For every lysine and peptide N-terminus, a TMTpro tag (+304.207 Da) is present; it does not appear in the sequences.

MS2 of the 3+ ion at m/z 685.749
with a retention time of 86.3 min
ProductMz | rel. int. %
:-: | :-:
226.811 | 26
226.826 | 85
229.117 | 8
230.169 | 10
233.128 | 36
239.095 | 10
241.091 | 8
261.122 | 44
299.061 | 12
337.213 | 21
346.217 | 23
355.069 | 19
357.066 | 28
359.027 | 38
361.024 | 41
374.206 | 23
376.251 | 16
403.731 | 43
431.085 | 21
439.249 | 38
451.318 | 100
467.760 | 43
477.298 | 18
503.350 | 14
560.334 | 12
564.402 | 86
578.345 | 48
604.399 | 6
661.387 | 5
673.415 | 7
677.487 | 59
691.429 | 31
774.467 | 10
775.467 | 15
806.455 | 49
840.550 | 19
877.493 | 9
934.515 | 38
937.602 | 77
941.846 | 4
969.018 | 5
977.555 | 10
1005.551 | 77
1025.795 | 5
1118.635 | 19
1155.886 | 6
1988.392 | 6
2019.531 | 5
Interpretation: ATTIDAGAIPYLLK
Assignment confidence: 0.99
Competing matches: nothing close
Modified residues: only the fixed ones; Chemical formula: C83[13C]14H161N17[15N]4O26; Calculated monoisotopic mass: 2054.2273 Da; Backbone bonds with an ion: 13 of 13; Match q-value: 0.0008; Taxon: Bdellovibrio bacteriovorus; Observed mass: 2054.225 Da; Specificity: one end was not made by the enzyme; Residues the ladder does not order: none
Explained peaks:
- 451.318: y1
- 564.402: y2
- 677.487: y3
- 840.550: y4
- 937.602: y5
- 376.251: b1
- 477.298: b2
- 578.345: b3
- 691.429: b4
- 806.455: b5
- 877.493: b6
- 934.515: b7
- 1005.551: b8
- 1118.635: b9
- 560.334: b3-H2O
- 673.415: b4-H2O
- 977.555: a8
- 229.117: int ID
- 233.128: int PY-CO
- 261.122: int PY
- 374.206: int IPY

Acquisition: The proteins had been digested by trypsin. The peptides were measured on Orbitrap Fusion Lumos.